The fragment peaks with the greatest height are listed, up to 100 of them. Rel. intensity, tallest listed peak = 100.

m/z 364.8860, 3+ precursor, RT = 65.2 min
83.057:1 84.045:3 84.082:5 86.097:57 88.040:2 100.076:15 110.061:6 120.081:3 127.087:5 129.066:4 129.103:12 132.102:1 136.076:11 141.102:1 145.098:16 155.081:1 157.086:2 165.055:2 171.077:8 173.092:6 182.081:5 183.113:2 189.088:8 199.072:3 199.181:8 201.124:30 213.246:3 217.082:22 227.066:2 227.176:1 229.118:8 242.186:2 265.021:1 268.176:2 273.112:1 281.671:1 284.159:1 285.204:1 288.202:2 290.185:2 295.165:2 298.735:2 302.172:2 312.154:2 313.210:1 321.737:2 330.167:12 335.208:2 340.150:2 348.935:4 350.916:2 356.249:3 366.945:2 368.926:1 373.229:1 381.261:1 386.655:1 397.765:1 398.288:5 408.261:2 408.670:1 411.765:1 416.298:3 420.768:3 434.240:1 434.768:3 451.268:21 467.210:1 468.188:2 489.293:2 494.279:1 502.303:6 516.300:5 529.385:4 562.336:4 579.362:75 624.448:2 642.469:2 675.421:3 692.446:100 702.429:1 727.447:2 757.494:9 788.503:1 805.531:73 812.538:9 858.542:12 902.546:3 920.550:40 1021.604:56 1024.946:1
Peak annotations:
- 182.081: y(1)
- 295.165: y(2)
- 451.268: y(3)
- 579.362: y(4)
- 290.185: y(4)^2
- 692.446: y(5)
- 805.531: y(6)
- 920.550: y(7)
- 1021.604: y(8)
- 173.092: b(2)
- 434.240: y(3)-NH3
- 562.336: y(4)-NH3
- 281.671: y(4)-NH3^2
- 675.421: y(5)-NH3
- 788.503: y(6)-NH3
- 902.546: y(7)-H2O
- 502.303: y(8)-H2O^2
- 155.081: b(2)-H2O
- 145.098: a(2)
- 189.088: TD-CO internal
- 199.072: TD-H2O internal
- 199.181: LL-CO internal
- 201.124: DL-CO internal
- 217.082: TD internal
- 227.176: LL internal
- 229.118: DL internal
- 242.186: LK internal
- 285.204: KR internal
- 312.154: TDL-H2O internal
- 330.167: TDL internal
- 398.288: LKR internal
- 84.082: immonium K-NH3
- 86.097: immonium L/I
- 88.040: immonium D
- 136.076: immonium Y
Possible sequences:
1. ATDLLKRLY, 99%
Formula: C50H85N13O14
Calculated mass: 1091.6339 Da
Error: +2.1 ppm
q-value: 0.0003
Species: Homo sapiens
Residues whose order the peaks leave open: none

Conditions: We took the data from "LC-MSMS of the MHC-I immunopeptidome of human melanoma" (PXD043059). This one is from Homo sapiens. Sample details: extract: MHC class I immunoprecipitated peptides. Protease treatment was omitted before the peptides were measured. Spectrometer: orbitrap.